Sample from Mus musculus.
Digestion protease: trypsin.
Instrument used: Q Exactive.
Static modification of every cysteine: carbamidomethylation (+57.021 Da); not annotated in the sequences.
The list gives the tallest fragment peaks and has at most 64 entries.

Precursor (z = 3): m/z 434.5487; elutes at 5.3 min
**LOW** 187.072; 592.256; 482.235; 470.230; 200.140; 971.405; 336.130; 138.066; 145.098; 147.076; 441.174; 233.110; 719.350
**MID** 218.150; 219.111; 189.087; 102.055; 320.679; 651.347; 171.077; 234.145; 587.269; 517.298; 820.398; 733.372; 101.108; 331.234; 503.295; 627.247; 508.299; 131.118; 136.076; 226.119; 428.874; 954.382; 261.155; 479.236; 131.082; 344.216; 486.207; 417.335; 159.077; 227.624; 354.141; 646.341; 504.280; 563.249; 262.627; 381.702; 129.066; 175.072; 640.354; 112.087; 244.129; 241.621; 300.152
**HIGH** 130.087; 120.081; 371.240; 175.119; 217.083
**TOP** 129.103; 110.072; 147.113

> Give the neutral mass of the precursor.
1300.624 Da, where the mass equals 3 times (m/z − 1.00728).

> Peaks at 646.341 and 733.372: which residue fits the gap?
Delta = 87.031; match: serine (S) (residue mass 87.032).

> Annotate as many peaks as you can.
- 101.108: a1
- 102.055: immonium E
- 110.072: immonium H
- 129.103: y1-H2O
- 130.087: y1-NH3
- 147.113: y1
- 200.140: y2-H2O
- 218.150: y2
- 233.110: b4-NH3^2
- 241.621: b4^2
- 331.234: y3
- 336.130: internal SEH-H2O
- 354.141: internal SEH
- 428.874: prec-NH3^3
- 441.174: internal SEHS
- 470.230: y9-H2O^2
- 479.236: y9^2
- 482.235: b4
- 486.207: b9^2
- 517.298: y5
- 587.269: y11^2
- 646.341: y6
- 733.372: y7
- 820.398: y8
- 954.382: b9-NH3
- 971.405: b9

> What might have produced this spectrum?
KSEHSSEGELAK
Conf.: confident
Lower-ranked matches: nothing close

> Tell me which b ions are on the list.
b4 and b9.

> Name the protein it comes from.
Basigin (Bsg, P18572), residues 228 to 239.

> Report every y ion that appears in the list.
y1, y2, y3, y5, y6, y7, y8, y9 and y11.